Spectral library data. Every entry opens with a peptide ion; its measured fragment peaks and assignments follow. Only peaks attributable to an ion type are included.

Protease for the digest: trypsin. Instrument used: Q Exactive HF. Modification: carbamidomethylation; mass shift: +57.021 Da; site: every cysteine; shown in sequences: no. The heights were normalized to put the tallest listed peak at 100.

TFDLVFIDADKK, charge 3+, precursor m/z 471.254
201.122 : 80 "internal DL-CO"
221.127 : 100 "a2"
229.117 : 38 "internal DL"
233.164 : 27 "internal FI-CO"
244.127 : 10 "internal DK"
249.122 : 9 "b2"
261.157 : 7 "internal FI"
263.101 : 13 "internal FD"
275.206 : 40 "y2"
328.184 : 7 "internal DLV"
364.149 : 45 "b3"
376.186 : 13 "internal FDL"
390.232 : 8 "y3"
461.271 : 9 "y4"
576.298 : 33 "b5"
689.387 : 11 "y6"
836.455 : 22 "b7"
Confidence in the match: 99%